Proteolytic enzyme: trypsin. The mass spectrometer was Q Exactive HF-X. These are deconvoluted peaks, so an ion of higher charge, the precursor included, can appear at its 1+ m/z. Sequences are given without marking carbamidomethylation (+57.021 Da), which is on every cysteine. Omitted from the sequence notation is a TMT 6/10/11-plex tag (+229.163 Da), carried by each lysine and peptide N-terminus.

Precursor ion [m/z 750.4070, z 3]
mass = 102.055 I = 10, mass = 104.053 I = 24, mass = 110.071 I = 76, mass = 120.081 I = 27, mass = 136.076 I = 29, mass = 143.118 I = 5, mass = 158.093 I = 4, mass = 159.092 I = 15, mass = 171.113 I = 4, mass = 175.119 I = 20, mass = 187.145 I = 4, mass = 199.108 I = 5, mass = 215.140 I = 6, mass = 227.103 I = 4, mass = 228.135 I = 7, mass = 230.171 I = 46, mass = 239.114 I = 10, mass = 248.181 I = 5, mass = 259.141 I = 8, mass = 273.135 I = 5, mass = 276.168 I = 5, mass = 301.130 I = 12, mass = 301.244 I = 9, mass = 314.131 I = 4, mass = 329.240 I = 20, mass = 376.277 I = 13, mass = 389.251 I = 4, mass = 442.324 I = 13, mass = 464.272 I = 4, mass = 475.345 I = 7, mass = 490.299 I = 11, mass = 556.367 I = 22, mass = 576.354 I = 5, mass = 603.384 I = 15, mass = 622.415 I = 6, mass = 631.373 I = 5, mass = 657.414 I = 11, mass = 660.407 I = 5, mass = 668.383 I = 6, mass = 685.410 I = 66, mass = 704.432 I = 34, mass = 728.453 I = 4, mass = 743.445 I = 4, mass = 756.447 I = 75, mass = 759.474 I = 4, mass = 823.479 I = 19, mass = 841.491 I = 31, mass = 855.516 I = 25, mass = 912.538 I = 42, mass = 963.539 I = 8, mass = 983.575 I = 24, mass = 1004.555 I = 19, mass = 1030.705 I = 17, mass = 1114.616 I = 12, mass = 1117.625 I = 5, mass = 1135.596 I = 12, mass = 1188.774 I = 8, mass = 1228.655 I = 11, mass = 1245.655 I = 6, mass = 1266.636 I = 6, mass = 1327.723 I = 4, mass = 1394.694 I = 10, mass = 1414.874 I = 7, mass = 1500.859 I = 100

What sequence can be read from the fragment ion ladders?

Converting the precursor at m/z 750.4070 (3+) to neutral mass gives 2248.199 Da.

From the C-terminus, the y series, with water plus one proton (19.018) as its origin:
y1 175.119: +156.101 = R
y2 276.168: +101.049 = T
y3 389.251: +113.083 = L/I
y4 490.299: +101.048 = T
y5 603.384: +113.085 = L/I
y6 704.432: +101.048 = T
y7 841.491: +137.059 = H
y8 1004.555: +163.064 = Y
y9 1135.596: +131.041 = M
y10 1266.636: +131.040 = M
y(n) 1394.694: +128.058 = tentatively Q, or A + G, order unknown
Intact peptide (MH+) less the final y ion: 854.51 = unidentified residues

From a start of one proton (1.007), the b ions read from the N-terminal end:
b1 329.240: +328.233 = V with the terminal +229.16
b2 442.324: +113.084 = L/I
b3 556.367: +114.043 = N
b4 685.410: +129.043 = E
b5 756.447: +71.037 = A
b6 855.516: +99.069 = V
b7 912.538: +57.022 = G
b8 983.575: +71.037 = A
b9 1114.616: +131.041 = M
b10 1245.655: +131.039 = M

The assignment is VLNEAVGAMMYHTITLTR, and calculation gives its mass as 2248.191 Da. The ladders do not distinguish L from I.

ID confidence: almost certain
Fragment assignments: E immonium (102.06), M immonium (104.05), H immonium (110.07), Y immonium (136.08), AV-CO internal (143.12), y1-NH3 (158.09), AV internal (171.11), y1 (175.12), TI-CO internal (187.15), TI internal (215.14), LN internal (228.14), intact tag (230.17), HT internal (239.11), y2-NH3 (259.14), YH-CO internal (273.14), y2 (276.17), YH internal (301.13), a1 (301.24), b1 (329.24), y3 (389.25), b2 (442.32), y4 (490.30), b3 (556.37), y5 (603.38), a4 (657.41), b4-NH3 (668.38), b4 (685.41), y6 (704.43), a5 (728.45), b5 (756.45), y7-H2O (823.48), y7 (841.49), b6 (855.52), b7 (912.54), b8 (983.58), y8 (1004.56), b9 (1114.62), y9 (1135.60), b10 (1245.66), y10 (1266.64), y12 (1394.69)